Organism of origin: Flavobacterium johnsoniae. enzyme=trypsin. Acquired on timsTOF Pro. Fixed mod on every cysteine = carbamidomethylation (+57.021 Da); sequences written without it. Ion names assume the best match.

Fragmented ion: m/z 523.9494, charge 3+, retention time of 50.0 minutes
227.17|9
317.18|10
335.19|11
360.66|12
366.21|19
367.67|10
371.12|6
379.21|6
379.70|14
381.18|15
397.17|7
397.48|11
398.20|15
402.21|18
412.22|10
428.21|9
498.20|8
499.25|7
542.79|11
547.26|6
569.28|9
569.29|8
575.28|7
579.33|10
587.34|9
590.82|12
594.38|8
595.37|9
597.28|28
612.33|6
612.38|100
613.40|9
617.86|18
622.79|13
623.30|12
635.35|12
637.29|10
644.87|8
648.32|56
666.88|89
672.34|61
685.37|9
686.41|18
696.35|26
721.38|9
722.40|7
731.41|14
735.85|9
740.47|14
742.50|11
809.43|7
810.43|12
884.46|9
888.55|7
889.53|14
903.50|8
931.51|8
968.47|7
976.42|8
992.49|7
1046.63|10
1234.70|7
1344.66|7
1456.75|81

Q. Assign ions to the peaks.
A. {"335.19": "y3 +TSK", "648.32": "y6 +PDT", "884.46": "y8 +HV", "542.79": "y10²⁺ +IS", "622.79": "y11²⁺ +C", "672.34": "y12²⁺ +V", "1456.75": "y13 +L", "227.17": "b2 +IL"}

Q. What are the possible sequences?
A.
1) ILVCISHVPDTTSK	0.99

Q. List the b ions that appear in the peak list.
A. b2.